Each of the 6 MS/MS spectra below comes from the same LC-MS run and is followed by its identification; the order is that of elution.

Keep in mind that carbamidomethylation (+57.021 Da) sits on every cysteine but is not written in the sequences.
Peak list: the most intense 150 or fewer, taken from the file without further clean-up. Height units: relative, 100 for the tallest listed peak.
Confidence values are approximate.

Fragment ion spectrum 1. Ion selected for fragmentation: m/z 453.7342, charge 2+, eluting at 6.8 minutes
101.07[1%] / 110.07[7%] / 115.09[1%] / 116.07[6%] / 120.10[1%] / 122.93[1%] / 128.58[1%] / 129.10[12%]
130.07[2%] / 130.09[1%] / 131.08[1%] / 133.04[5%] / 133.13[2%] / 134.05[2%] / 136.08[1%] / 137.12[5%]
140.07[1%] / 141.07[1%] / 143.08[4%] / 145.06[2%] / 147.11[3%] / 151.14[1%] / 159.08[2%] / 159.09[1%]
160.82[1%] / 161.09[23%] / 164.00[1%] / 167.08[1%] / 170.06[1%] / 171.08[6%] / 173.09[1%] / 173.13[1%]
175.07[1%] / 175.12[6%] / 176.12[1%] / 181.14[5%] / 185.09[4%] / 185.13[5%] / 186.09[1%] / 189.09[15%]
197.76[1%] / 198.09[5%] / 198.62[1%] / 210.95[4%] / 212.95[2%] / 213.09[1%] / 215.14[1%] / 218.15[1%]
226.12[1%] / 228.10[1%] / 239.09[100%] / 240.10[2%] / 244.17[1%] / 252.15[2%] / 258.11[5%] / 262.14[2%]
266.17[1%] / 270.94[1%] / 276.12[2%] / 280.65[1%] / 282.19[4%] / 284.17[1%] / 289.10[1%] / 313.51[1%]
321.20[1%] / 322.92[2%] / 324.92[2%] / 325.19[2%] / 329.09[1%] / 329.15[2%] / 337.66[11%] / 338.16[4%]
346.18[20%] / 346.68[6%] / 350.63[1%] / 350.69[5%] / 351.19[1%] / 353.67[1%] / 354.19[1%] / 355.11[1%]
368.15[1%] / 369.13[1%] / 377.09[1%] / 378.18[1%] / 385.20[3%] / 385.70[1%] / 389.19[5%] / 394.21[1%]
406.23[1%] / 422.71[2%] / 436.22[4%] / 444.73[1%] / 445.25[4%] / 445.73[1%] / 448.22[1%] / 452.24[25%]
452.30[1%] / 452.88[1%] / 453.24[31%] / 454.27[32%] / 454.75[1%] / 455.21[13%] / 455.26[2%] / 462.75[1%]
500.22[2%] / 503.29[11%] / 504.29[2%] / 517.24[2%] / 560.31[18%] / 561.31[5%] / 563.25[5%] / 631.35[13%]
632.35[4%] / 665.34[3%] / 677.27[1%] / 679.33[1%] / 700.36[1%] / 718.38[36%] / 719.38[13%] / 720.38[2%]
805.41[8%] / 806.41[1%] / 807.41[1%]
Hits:
1. TSSAGPSTAK, very strong
Interpreted peaks: y1-H2O at 129.10, y1-NH3 at 130.09, y1 at 147.11, a2 at 161.09, b2-H2O at 171.08, b2 at 189.09, y2 at 218.15, internal AGP at 226.12, y5++ at 252.15, b3-H2O at 258.11, b3 at 276.12, y6++ at 280.65, b4-H2O at 329.15, y8-H2O++ at 350.69, y8-H2O++ iso1 at 351.19, y9-H2O++ at 394.21, y4 at 406.23, prec-H2O++ at 444.73, y5 at 503.29, y5 iso1 at 504.29, y6 at 560.31, y6 iso1 at 561.31, y7 at 631.35, y7 iso1 at 632.35, y8-H2O at 700.36, y8 at 718.38, y8 iso1 at 719.38, y8 iso2 at 720.38, y9 at 805.41

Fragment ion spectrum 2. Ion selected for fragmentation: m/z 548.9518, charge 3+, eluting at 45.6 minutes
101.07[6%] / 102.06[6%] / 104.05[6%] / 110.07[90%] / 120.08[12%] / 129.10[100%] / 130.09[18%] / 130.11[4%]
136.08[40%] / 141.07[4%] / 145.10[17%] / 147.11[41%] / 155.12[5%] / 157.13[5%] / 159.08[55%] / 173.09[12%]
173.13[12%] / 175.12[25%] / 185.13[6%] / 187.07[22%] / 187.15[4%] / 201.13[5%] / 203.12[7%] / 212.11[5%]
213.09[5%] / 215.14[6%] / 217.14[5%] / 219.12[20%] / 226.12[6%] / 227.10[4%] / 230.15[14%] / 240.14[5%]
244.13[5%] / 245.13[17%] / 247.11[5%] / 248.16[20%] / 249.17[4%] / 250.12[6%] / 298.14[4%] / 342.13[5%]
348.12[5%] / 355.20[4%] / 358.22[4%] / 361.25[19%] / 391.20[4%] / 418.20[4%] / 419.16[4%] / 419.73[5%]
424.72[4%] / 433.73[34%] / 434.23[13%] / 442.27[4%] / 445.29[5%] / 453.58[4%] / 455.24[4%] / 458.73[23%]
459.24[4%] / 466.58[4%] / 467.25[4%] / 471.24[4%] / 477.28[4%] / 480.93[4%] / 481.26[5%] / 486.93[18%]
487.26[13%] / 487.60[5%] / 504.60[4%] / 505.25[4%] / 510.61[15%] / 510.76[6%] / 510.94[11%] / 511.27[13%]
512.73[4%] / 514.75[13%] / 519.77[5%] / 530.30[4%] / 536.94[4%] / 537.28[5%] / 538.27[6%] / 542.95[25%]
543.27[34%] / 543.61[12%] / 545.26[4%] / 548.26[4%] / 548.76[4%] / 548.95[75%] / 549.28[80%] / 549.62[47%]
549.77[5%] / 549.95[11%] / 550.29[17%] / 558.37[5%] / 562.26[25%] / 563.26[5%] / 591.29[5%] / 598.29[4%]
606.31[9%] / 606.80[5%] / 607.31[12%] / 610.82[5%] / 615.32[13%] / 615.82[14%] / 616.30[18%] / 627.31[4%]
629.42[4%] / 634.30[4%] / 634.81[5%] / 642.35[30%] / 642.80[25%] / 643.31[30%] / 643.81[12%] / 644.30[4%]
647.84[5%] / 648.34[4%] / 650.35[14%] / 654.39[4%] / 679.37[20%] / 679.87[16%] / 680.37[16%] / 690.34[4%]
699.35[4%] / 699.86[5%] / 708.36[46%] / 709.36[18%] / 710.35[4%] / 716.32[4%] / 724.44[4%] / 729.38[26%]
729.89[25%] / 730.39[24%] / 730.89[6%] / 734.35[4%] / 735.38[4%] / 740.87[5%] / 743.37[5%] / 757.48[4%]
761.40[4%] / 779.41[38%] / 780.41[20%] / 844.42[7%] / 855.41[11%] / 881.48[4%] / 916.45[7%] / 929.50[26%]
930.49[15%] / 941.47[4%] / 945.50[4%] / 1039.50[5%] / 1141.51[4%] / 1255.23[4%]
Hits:
1. DATKEALHATMDLTK, very strong
Interpreted peaks: Imm-E at 102.06, Imm-M at 104.05, Imm-H at 110.07, y1-H2O at 129.10, y1-NH3 at 130.09, y1-H2O iso1 at 130.11, internal AT-CO at 145.10, y1 at 147.11, internal AL-CO at 157.13, a2 at 159.08, internal AT at 173.09, internal AL at 185.13, b2 at 187.07, internal LT-CO at 187.15, internal LT at 215.14, y2-H2O at 230.15, y2 at 248.16, y2 iso1 at 249.17, internal TMD at 348.12, y3 at 361.25, internal ATMD at 419.16, b8-H2O++ at 424.72, b8++ at 433.73, b8++ iso1 at 434.23, internal KEAL at 442.27, y8++ at 458.73, y8++ iso1 at 459.24, y13+++ at 486.93, y13+++ iso1 at 487.26, y13+++ iso2 at 487.60, y14+++ at 510.61, b10-H2O++ at 510.76, y14+++ iso1 at 510.94, b10++ at 519.77, prec-H2O+++ at 542.95, prec-NH3+++ at 543.27, b5 at 545.26, prec+++ at 548.95, prec+++ iso1 at 549.28, prec+++ iso2 at 549.62, prec+++ iso3 at 549.95, b6-H2O at 598.29, y11-H2O++ at 606.31, y11-NH3++ at 606.80, y5 at 607.31, y11++ at 615.32, y11++ iso1 at 615.82, b6 at 616.30, b12-NH3++ at 634.30, b12++ at 642.80, y12++ at 679.37, y6-H2O at 690.34, b13++ at 699.35, y6 at 708.36, y6 iso1 at 709.36, b7 at 729.38, b14-H2O++ at 740.87, y7-H2O at 761.40, y7 at 779.41, y7 iso1 at 780.41, y8 at 916.45

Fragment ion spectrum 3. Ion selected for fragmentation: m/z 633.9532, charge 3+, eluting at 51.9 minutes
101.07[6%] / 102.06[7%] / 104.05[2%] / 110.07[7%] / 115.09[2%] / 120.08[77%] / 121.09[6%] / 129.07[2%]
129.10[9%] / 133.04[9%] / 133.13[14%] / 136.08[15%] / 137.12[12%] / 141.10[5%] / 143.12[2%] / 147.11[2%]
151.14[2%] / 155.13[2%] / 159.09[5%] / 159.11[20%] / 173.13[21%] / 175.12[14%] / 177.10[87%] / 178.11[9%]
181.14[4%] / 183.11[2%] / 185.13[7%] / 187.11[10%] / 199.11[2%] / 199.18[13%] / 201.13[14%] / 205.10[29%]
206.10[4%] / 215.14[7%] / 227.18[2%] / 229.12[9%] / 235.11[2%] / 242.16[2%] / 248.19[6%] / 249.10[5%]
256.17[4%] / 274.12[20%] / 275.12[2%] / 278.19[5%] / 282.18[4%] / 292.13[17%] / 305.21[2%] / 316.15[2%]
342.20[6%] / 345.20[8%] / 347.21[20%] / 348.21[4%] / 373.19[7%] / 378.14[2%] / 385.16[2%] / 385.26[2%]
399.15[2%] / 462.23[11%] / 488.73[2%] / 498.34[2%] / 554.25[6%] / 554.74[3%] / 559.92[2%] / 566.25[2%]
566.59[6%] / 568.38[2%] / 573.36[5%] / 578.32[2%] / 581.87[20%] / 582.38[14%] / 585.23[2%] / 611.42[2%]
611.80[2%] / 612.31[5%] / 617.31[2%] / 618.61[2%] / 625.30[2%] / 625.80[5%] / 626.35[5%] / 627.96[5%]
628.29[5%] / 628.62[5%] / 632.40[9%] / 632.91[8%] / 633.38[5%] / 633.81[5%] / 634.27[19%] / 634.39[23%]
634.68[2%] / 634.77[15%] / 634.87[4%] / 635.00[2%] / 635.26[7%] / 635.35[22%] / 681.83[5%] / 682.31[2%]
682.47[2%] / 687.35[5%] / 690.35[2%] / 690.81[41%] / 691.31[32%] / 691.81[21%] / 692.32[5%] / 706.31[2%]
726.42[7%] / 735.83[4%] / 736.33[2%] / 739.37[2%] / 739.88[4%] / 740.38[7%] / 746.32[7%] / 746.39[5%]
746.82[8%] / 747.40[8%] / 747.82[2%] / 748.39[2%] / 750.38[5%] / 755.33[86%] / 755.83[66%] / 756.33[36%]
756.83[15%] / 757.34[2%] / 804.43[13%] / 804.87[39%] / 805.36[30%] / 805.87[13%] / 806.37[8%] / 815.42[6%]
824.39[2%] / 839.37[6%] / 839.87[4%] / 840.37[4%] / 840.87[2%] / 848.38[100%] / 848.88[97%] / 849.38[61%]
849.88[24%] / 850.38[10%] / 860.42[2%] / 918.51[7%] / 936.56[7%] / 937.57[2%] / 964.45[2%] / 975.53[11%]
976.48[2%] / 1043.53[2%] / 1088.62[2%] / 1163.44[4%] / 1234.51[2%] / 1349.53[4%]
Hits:
1. GFSVELCMNREDDTAR, very strong
Interpreted peaks: Imm-E at 102.06, Imm-M at 104.05, Imm-F at 120.08, Imm-F iso1 at 121.09, Imm-C(cam) at 133.04, internal SV-CO at 159.11, y1 at 175.12, a2 at 177.10, a2 iso1 at 178.11, internal SV at 187.11, internal VE-CO at 201.13, b2 at 205.10, b2 iso1 at 206.10, internal VE at 229.12, internal FS at 235.11, b3-H2O at 274.12, b3-H2O iso1 at 275.12, b3 at 292.13, internal SVE at 316.15, internal VEL at 342.20, y3 at 347.21, y3 iso1 at 348.21, b4-H2O at 373.19, y4 at 462.23, y8++ at 488.73, y9++ at 554.25, prec-H2O+++ at 627.96, prec-H2O+++ iso1 at 628.29, prec-H2O+++ iso2 at 628.62, y11++ at 690.81, y11++ iso1 at 691.31, y11++ iso2 at 691.81, y11++ iso3 at 692.32, y6 at 706.31, y12-H2O++ at 746.32, y12-NH3++ at 746.82, y12++ at 755.33, y12++ iso1 at 755.83, y12++ iso2 at 756.33, y12++ iso3 at 756.83, y13++ at 804.87, y13++ iso1 at 805.36, y13++ iso2 at 805.87, y13++ iso3 at 806.37, y14++ at 848.38, y14++ iso1 at 848.88, y14++ iso2 at 849.38, y14++ iso3 at 849.88

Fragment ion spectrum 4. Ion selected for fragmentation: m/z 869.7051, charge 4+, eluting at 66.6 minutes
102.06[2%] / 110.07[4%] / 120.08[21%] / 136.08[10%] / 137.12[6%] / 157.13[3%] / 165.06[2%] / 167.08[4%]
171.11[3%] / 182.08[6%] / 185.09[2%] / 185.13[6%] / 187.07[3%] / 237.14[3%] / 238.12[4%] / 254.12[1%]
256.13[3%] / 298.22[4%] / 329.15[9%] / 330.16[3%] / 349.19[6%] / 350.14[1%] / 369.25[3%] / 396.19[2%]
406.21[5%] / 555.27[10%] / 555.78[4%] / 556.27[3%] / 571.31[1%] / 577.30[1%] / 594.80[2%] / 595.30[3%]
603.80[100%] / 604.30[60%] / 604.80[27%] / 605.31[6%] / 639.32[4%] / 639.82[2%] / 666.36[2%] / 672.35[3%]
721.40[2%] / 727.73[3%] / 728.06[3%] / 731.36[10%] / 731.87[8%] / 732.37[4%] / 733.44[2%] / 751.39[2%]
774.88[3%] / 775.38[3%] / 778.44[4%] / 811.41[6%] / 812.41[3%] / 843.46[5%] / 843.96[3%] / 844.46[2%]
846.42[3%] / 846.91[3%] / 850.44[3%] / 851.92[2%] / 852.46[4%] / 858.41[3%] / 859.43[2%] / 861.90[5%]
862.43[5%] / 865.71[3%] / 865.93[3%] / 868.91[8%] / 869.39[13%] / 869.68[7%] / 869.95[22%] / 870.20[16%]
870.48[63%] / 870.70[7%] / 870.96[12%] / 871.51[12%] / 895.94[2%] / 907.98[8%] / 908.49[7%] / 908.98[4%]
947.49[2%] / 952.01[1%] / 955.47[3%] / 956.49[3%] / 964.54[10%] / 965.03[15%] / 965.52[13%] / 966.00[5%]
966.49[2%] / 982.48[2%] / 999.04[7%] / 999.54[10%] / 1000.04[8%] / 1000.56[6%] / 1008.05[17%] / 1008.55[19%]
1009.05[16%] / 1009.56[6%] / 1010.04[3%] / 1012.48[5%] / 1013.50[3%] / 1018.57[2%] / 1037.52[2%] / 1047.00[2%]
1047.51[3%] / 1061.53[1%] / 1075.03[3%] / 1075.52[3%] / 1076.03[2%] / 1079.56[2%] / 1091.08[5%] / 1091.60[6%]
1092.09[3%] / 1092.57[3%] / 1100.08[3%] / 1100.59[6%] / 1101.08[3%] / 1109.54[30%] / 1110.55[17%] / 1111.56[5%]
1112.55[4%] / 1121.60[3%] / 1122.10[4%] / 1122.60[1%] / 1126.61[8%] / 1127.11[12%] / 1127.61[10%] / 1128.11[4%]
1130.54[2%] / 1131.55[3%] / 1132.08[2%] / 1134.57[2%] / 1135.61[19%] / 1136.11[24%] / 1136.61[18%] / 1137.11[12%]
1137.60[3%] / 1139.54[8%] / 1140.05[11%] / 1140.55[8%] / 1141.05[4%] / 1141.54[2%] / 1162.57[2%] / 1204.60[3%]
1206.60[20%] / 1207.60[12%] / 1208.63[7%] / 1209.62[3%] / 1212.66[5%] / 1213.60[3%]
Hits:
1. ALLALNHGLDKAHSLMELSPSAPPGGSPHLDSSR, very strong
Interpreted peaks: Imm-E at 102.06, Imm-H at 110.07, a2 at 157.13, internal SP-H2O at 167.08, internal GL at 171.11, internal SP at 185.09, b2 at 185.13, internal PSA-H2O at 238.12, internal PSA at 256.13, b3 at 298.22, y3 at 349.19, b4 at 369.25, internal PPGGS at 396.19, y7++ at 406.21, y11++ at 555.27, y11++ iso1 at 555.78, y5 at 577.30, y12-H2O++ at 594.80, y12-NH3++ at 595.30, y12++ at 603.80, y12++ iso1 at 604.30, y12++ iso2 at 604.80, y12++ iso3 at 605.31, y13++ at 639.32, y13++ iso1 at 639.82, b14++ at 721.40, y15++ at 731.36, y15++ iso1 at 731.87, y15++ iso2 at 732.37, b7 at 733.44, y16++ at 774.88, y7 at 811.41, b16++ at 843.46, b16++ iso1 at 843.96, b16++ iso2 at 844.46, y25+++ at 858.41, y18++ at 895.94, b17++ at 907.98, b17++ iso1 at 908.49, y9 at 955.47, b18++ at 964.54, b18++ iso1 at 965.03, b19-H2O++ at 999.04, b19-NH3++ at 999.54, b19-NH3++ iso1 at 1000.04, b19++ at 1008.05, b19++ iso1 at 1008.55, b19++ iso2 at 1009.05, b19++ iso3 at 1009.56, y10 at 1012.48, b10 at 1018.57, y21++ at 1061.53, b21-H2O++ at 1091.08, b21-NH3++ at 1091.60, b21-NH3++ iso1 at 1092.09, b21++ at 1100.08, y11 at 1109.54, y11 iso1 at 1110.55, y11 iso2 at 1111.56, y11 iso3 at 1112.55, b22-H2O++ at 1126.61, b22-NH3++ at 1127.11, b22-NH3++ iso1 at 1127.61, b22-NH3++ iso2 at 1128.11, b22++ at 1135.61, b22++ iso1 at 1136.11, b22++ iso2 at 1136.61, b22++ iso3 at 1137.11, y12 at 1206.60, y12 iso1 at 1207.60

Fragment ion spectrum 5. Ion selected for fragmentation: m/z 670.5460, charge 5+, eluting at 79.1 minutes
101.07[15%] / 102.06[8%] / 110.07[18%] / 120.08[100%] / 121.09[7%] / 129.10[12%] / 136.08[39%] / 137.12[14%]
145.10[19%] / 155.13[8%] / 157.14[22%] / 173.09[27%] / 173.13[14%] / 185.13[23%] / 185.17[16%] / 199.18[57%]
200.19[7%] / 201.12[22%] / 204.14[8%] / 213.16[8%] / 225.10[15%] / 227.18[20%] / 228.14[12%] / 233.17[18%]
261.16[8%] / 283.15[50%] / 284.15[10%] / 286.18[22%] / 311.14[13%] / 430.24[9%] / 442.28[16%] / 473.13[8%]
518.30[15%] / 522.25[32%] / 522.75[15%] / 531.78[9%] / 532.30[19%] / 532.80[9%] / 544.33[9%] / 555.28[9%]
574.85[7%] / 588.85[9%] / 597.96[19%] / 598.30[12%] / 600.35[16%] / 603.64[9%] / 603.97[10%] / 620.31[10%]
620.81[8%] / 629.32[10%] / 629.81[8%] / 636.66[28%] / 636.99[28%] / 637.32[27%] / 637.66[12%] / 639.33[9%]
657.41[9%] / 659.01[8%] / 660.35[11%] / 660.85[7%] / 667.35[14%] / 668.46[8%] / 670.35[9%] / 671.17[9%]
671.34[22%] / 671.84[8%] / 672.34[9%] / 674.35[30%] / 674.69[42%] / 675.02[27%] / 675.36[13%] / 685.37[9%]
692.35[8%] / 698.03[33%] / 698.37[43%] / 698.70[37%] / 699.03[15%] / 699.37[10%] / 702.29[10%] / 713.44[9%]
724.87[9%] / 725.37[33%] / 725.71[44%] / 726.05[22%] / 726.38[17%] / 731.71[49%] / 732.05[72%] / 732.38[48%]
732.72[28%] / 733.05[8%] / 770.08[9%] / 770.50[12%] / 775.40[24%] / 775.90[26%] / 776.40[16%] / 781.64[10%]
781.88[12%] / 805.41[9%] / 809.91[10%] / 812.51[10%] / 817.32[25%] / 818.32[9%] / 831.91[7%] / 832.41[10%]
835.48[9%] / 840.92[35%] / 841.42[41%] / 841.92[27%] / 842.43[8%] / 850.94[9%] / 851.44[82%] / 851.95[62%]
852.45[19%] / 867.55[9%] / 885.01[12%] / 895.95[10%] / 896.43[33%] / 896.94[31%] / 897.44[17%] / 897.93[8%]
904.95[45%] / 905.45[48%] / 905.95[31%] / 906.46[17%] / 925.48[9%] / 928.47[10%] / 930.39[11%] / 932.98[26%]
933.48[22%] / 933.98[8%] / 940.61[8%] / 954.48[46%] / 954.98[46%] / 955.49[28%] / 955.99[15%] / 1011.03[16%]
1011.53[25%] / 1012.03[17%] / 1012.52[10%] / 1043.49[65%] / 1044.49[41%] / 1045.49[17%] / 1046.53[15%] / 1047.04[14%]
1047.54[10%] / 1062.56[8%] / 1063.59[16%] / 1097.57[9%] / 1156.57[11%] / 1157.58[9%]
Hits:
1. IISHFSQDDLTALVQMTEKEHGDRVFFGK, very strong
Interpreted peaks: Imm-Q at 101.07, Imm-E at 102.06, Imm-H at 110.07, Imm-F at 120.08, Imm-F iso1 at 121.09, y1-H2O at 129.10, internal TA-CO at 145.10, internal AL-CO at 157.14, internal TA at 173.09, internal IS-CO at 173.13, internal AL at 185.13, internal LV-CO at 185.17, a2 at 199.18, a2 iso1 at 200.19, internal IS at 201.12, y2 at 204.14, internal LV at 213.16, internal SH at 225.10, b2 at 227.18, internal VQ at 228.14, internal LTA at 286.18, b9++ at 522.25, b9++ iso1 at 522.75, y9++ at 531.78, y15+++ at 603.64, y15+++ iso1 at 603.97, b11-H2O++ at 620.31, b11-H2O++ iso1 at 620.81, b11++ at 629.32, b11++ iso1 at 629.81, y16+++ at 636.66, y16+++ iso1 at 636.99, y16+++ iso2 at 637.32, y16+++ iso3 at 637.66, y11++ at 660.35, y11++ iso1 at 660.85, y17+++ at 674.35, y17+++ iso1 at 674.69, y17+++ iso2 at 675.02, y17+++ iso3 at 675.36, b6 at 685.37, y18+++ at 698.03, y18+++ iso1 at 698.37, y18+++ iso2 at 698.70, y18+++ iso3 at 699.03, y12++ at 724.87, y19+++ at 731.71, y19+++ iso1 at 732.05, y19+++ iso2 at 732.38, y19+++ iso3 at 732.72, y13++ at 775.40, y13++ iso1 at 775.90, y13++ iso2 at 776.40, y14-H2O++ at 831.91, y14-NH3++ at 832.41, y14++ at 840.92, y14++ iso1 at 841.42, y14++ iso2 at 841.92, y7-NH3 at 851.44, y7-NH3 iso1 at 852.45, y15-H2O++ at 895.95, y15-NH3++ at 896.43, y15-NH3++ iso1 at 896.94, y15-NH3++ iso2 at 897.44, y15++ at 904.95, y15++ iso1 at 905.45, y15++ iso2 at 905.95, y15++ iso3 at 906.46, b8 at 928.47, y16++ at 954.48, y16++ iso1 at 954.98, y16++ iso2 at 955.49, y16++ iso3 at 955.99, y17++ at 1011.03, y17++ iso1 at 1011.53, y17++ iso2 at 1012.03, y17++ iso3 at 1012.52, b9 at 1043.49, b9 iso1 at 1044.49, b9 iso2 at 1045.49, y9 at 1062.56, b10 at 1156.57

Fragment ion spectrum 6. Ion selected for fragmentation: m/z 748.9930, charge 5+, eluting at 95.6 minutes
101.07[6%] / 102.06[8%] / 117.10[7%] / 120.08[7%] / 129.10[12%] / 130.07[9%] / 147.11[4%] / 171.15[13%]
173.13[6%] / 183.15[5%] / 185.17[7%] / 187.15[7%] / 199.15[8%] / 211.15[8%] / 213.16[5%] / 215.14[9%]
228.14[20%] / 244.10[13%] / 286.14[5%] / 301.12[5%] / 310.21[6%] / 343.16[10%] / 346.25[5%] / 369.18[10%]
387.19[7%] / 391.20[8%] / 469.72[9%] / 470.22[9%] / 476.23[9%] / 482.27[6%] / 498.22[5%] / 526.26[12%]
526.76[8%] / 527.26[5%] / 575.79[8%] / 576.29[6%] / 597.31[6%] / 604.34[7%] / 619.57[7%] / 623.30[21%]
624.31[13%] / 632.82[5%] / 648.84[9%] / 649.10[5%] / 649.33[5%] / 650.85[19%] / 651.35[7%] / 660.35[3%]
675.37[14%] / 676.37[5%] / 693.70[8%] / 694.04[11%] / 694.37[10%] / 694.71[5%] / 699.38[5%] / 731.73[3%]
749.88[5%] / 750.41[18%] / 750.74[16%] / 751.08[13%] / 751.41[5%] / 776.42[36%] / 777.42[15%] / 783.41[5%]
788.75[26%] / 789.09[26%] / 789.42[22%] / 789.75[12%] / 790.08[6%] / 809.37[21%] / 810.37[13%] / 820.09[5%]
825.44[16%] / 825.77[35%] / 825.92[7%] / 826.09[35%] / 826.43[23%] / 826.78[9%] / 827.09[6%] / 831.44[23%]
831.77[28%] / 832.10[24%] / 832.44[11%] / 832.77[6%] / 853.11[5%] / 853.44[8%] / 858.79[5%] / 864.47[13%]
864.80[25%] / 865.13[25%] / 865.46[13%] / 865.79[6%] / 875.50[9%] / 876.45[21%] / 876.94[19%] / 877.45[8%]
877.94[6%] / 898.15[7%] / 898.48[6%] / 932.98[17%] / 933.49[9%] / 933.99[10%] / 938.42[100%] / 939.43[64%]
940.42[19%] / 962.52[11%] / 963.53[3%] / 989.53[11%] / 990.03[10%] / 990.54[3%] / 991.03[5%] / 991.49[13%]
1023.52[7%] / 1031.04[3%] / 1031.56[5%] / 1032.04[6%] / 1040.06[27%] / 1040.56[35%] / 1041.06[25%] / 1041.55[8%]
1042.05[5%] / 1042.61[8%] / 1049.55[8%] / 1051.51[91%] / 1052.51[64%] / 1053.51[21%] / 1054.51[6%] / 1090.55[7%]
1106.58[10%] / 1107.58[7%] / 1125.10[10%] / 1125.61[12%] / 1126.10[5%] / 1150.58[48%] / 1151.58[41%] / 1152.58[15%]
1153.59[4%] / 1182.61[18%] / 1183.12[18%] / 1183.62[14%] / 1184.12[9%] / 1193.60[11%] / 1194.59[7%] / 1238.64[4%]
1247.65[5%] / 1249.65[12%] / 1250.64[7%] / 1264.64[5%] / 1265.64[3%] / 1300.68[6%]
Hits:
1. (pyro)-QLNHFWEIVVQDGITLITKEEASGSSVTAEEAKK, very strong
Interpreted peaks: Imm-Q at 101.07, Imm-E at 102.06, Imm-F at 120.08, y1-H2O at 129.10, y1 at 147.11, internal VV-CO at 171.15, internal IV-CO at 185.17, internal IT-CO at 187.15, internal VV at 199.15, internal IV at 213.16, internal IT at 215.14, internal LN at 228.14, internal QD at 244.10, internal DGI at 286.14, internal QDG at 301.12, internal VQD at 343.16, y3 at 346.25, internal KEE-H2O at 369.18, internal KEE at 387.19, b7++ at 469.72, b7++ iso1 at 470.22, b4 at 476.23, b8++ at 526.26, b8++ iso1 at 526.76, b9++ at 575.79, b9++ iso1 at 576.29, y12++ at 597.31, y5 at 604.34, b5 at 623.30, y13-NH3++ at 624.31, y13++ at 632.82, y6 at 675.37, y6 iso1 at 676.37, y20+++ at 693.70, y20+++ iso1 at 694.04, y20+++ iso2 at 694.37, y20+++ iso3 at 694.71, y7 at 776.42, y7 iso1 at 777.42, b20+++ at 783.41, y23+++ at 788.75, y23+++ iso1 at 789.09, y23+++ iso2 at 789.42, y23+++ iso3 at 789.75, b6 at 809.37, b6 iso1 at 810.37, y16++ at 825.92, y24+++ at 831.44, y24+++ iso1 at 831.77, y24+++ iso2 at 832.10, y24+++ iso3 at 832.44, y25+++ at 864.47, y25+++ iso1 at 864.80, y25+++ iso2 at 865.13, y25+++ iso3 at 865.46, y8 at 875.50, y17++ at 876.45, y17++ iso1 at 876.94, b24+++ at 898.15, b24+++ iso1 at 898.48, y18++ at 932.98, y18++ iso1 at 933.49, y18++ iso2 at 933.99, b7 at 938.42, b7 iso1 at 939.43, b7 iso2 at 940.42, y9 at 962.52, y9 iso1 at 963.53, y19++ at 989.53, y19++ iso1 at 990.03, y19++ iso2 at 990.54, a8 at 1023.52, y20-H2O++ at 1031.04, y10-H2O at 1031.56, y20++ at 1040.06, y20++ iso1 at 1040.56, y20++ iso2 at 1041.06, y20++ iso3 at 1041.55, y10 at 1049.55, b8 at 1051.51, b8 iso1 at 1052.51, b8 iso2 at 1053.51, b8 iso3 at 1054.51, y11 at 1106.58, y11 iso1 at 1107.58, y22++ at 1125.10, y22++ iso1 at 1125.61, y22++ iso2 at 1126.10, b9 at 1150.58, b9 iso1 at 1151.58, b9 iso2 at 1152.58, y23++ at 1182.61, y23++ iso1 at 1183.12, y23++ iso2 at 1183.62, y23++ iso3 at 1184.12, y12 at 1193.60, y12 iso1 at 1194.59, prec+++ at 1247.65, b10 at 1249.65, y13 at 1264.64, y13 iso1 at 1265.64

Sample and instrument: Sampled organism(s): Homo sapiens. Recorded for this sample: extract: whole proteome; method: triplex SILAC (light/medium/heavy), basic reversed-phase fractionation, Q Exactive; silac mix: light lenalidomide 1 uM, medium lenalidomide 10 uM, heavy DMSO; fraction: 01. The protein sample was treated with trypsin for digestion. Fragmented using HCD.